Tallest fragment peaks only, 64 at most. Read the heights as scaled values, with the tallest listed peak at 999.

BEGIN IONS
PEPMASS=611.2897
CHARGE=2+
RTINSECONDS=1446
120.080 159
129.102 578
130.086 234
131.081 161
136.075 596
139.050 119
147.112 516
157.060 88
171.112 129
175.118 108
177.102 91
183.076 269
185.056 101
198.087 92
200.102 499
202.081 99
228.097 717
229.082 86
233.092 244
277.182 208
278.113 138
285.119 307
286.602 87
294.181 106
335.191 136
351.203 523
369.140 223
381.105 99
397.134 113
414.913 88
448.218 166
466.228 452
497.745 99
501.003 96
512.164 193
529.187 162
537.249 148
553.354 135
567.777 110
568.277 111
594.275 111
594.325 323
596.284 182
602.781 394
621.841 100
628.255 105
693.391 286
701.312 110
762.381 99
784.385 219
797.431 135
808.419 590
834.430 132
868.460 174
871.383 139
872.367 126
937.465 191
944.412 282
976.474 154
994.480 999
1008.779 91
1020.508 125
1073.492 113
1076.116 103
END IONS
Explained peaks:
y_1 +K	147.112
y_2 +F	294.181
y_3 +G	351.203
y_4 +D	466.228
y_5 +K	594.325
y_6 +V	693.391
y_7 +D	808.419
y_8 +E	937.465
y_9 +G	994.480
y_9++	497.745
b_2 +(+26)-SN	228.097
b_3 +G	285.119
b_5 +ED	529.187
b_6 +V	628.255
b_8 +KD	871.383
y_1-H2O	129.102
y_1-NH3	130.086
y_4-H2O	448.218
y_9-H2O	976.474
b_4-NH3	397.134
b_5-NH3	512.164
a_2	200.102
precursor-NH3++	602.781
imm. F	120.080
Best hit: (+26)-SNGEDVKDGFK (uncertain, 50%); else something else (uncertain, 50%)

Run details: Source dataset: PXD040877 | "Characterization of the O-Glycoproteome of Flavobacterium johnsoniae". Sample species: Flavobacterium johnsoniae UW101. Sample details: strain: UW101; extract: SDS-PAGE gel bands, trypsin digest. For digestion, trypsin was used. Measurements were performed with Orbitrap Fusion Lumos as the instrument.